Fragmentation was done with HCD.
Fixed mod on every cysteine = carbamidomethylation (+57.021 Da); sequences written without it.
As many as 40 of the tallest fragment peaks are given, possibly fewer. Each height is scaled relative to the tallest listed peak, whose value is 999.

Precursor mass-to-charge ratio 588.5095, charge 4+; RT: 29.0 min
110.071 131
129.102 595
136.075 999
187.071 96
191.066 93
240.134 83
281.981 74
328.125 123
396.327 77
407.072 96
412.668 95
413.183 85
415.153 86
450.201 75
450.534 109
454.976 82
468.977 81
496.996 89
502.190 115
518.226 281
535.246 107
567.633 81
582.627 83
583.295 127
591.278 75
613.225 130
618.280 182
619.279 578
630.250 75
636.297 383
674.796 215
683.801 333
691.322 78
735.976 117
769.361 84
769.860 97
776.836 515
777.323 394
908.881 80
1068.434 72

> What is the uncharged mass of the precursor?
2350.009 Da, i.e. (m/z − 1.00728) × 4.

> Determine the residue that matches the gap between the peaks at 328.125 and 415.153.
The gap comes to 87.028. The residue that fits is serine (S), residue mass 87.032.

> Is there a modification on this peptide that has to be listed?
Modifications to report: none.

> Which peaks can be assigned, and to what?
* 191.07 = y2
* 328.13 = y3
* 415.15 = y4
* 502.19 = y5
* 630.25 = y6
* 412.67 = y8^2+
* 619.28 = y12^2+
* 413.18 = y12^3+
* 683.80 = y13^2+
* 776.84 = y15^2+
* 518.23 = y15^3+
* 908.88 = y17^2+
* 535.25 = b4
* 636.30 = b5
* 613.23 = y6-17
* 674.80 = y13-18^2+
* 240.13 = b2-17
* 618.28 = b5-18
* 187.07 = int(GE)
* 110.07 = imm H
* 136.08 = imm Y

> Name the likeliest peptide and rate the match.
KQYDTYGEEGLKDGHQSSHGD (99%)

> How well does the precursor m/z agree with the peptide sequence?
The computed m/z is 588.5097; the error is therefore -0.4 ppm.